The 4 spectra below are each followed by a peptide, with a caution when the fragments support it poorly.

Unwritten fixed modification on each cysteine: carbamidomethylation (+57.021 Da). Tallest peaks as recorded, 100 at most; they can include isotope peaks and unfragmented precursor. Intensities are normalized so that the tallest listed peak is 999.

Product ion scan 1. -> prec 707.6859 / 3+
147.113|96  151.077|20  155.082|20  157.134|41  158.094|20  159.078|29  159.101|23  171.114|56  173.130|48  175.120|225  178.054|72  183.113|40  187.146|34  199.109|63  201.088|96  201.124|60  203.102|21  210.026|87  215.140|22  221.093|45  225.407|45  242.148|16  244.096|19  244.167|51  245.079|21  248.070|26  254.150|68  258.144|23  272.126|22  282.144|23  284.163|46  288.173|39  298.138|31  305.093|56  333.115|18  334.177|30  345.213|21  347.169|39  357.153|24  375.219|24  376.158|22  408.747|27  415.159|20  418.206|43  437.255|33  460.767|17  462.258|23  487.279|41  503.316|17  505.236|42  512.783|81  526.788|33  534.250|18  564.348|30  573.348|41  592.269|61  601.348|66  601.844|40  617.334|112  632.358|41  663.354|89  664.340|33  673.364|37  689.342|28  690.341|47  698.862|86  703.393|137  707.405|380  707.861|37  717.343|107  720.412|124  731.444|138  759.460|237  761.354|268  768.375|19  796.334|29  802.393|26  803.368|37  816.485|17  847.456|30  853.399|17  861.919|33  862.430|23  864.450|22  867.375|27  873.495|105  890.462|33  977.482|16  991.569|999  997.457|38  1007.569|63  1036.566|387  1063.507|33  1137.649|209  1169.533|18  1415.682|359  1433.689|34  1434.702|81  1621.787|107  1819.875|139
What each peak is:
m/z 175.120: y1
m/z 761.354: y8
m/z 1063.507: y11
m/z 1433.689: y15
m/z 717.343: y15^2+
m/z 1621.787: y17
m/z 861.919: y18^2+
m/z 1819.875: y19
m/z 201.124: b2
m/z 158.094: y1-NH3
m/z 1415.682: y15-H2O
m/z 802.393: y17-H2O^2+
m/z 853.399: y18-NH3^2+
m/z 183.113: b2-H2O
m/z 284.163: b3-H2O
m/z 173.130: a2
m/z 272.126: PSS internal
Peptide: ISTPTSTPTTASSKPSSSGGNR (0.90)
Mods: none
Monoisotopic mass: 2120.0346 Da
Precursor mass error: +0.6 ppm
Order not shown by the fragments: I1-S2, S6-T7, P8-A11, S12-K14, P15-N21

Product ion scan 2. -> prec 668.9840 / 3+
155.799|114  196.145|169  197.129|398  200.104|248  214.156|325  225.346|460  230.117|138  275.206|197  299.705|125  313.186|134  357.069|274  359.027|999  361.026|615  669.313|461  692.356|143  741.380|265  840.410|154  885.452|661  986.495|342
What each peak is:
m/z 275.206: y2
m/z 885.452: y9
m/z 986.495: y10
m/z 313.186: b3
m/z 214.156: a2
Peptide: QLAQDQM[+15.9949]STTGSNSAGHKK (0.60)

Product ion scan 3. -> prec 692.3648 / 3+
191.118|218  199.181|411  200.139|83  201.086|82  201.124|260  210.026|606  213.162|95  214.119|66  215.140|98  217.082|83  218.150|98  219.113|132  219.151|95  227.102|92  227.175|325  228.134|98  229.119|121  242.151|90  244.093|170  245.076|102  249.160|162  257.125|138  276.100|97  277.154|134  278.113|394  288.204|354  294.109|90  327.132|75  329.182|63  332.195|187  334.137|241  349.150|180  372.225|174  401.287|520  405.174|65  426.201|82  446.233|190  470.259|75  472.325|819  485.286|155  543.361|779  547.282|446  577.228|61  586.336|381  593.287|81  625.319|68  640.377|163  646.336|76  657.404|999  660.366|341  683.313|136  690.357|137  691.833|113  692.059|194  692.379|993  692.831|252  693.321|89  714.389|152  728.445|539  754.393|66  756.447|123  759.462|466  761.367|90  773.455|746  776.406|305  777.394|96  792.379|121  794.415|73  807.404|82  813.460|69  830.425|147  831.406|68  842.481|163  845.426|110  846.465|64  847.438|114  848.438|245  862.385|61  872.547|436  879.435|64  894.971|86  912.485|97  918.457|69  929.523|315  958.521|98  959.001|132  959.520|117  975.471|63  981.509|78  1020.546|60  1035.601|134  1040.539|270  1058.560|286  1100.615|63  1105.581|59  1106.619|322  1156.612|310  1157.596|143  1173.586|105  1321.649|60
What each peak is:
m/z 218.150: y2
m/z 332.195: y3
m/z 446.233: y5
m/z 547.282: y6
m/z 660.366: y7
m/z 773.455: y8
m/z 1100.615: y11
m/z 981.509: y19^2+
m/z 201.124: b2
m/z 329.182: b3
m/z 975.471: b9
m/z 200.139: y2-H2O
Peptide: LSQTSIDMVNNVLITGGNAK (0.90)
Mods: none
Monoisotopic mass: 2074.0729 Da
Precursor mass error: -0.1 ppm
Order not shown by the fragments: T4-V9, N10-V12, A19-K20

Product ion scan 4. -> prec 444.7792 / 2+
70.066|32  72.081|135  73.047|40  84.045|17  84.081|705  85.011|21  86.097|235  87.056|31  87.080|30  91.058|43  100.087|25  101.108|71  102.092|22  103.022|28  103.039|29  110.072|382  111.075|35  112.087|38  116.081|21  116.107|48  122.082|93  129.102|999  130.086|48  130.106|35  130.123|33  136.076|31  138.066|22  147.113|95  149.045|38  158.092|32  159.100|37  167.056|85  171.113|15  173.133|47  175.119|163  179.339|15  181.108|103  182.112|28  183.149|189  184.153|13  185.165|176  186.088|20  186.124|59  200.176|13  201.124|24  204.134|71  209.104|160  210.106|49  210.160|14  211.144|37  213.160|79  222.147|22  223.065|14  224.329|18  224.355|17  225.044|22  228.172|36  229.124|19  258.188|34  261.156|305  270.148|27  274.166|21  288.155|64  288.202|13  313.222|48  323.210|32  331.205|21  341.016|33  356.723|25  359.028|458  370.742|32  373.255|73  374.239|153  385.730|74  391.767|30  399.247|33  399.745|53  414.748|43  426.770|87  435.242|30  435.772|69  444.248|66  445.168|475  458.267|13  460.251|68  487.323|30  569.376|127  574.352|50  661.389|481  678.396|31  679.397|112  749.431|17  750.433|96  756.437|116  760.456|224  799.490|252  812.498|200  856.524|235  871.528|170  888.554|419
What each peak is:
m/z 147.113: y1
m/z 204.134: y2
m/z 261.156: y3
m/z 374.239: y4
m/z 487.323: y5
m/z 574.352: y6
m/z 661.389: y7
m/z 760.456: y8
m/z 228.172: b2
m/z 129.102: y1-H2O
m/z 130.086: y1-NH3
m/z 186.124: y2-H2O
m/z 210.160: b2-H2O
m/z 211.144: b2-NH3
m/z 101.108: a1
m/z 200.176: a2
m/z 435.772: precursor-H2O^2+
m/z 888.554: precursor
m/z 288.155: SSI internal
m/z 72.081: imm V
m/z 84.081: imm K-NH3
m/z 86.097: imm L/I
m/z 130.106: y1-H2O M+1
Peptide: KVSSIIGGK (0.99)
Mods: none
Monoisotopic mass: 887.5440 Da
Precursor mass error: -0.2 ppm
Order not shown by the fragments: none

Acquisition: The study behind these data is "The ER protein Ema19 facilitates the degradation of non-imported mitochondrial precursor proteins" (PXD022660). The study covers Chlamydomonas reinhardtii and Saccharomyces cerevisiae. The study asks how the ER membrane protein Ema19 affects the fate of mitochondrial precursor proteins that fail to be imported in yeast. enzyme=trypsin. Instrument = Q Exactive HF. Fragment peaks have been charge-reduced to 1+ wherever their charge could be determined.